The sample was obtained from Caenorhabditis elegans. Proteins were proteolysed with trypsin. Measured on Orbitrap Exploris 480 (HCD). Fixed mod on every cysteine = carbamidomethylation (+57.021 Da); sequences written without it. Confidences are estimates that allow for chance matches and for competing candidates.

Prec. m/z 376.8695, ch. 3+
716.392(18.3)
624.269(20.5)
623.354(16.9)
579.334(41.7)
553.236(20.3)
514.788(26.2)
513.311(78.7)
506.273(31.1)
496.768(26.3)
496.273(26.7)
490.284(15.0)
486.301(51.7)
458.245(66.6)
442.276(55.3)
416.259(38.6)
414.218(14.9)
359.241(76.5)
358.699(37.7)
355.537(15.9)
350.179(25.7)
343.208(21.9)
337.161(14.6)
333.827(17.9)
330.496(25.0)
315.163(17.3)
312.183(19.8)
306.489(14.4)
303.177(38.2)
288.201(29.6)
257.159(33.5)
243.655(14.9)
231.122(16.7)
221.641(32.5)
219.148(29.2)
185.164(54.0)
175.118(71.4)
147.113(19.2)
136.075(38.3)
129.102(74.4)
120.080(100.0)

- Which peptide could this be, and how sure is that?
  M[Oxidation]NRPTPIQR
Chance of being right: 98%
Runners-up: nothing close

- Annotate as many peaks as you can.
  175.118 [y1], 257.159 [y4^2], 303.177 [y2], 355.537 [precursor-64^3], 416.259 [y3], 513.311 [y4]

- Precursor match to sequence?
  The m/z should be 376.8696 in theory, so the error is -0.3 ppm.

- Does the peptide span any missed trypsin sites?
  Zero missed sites.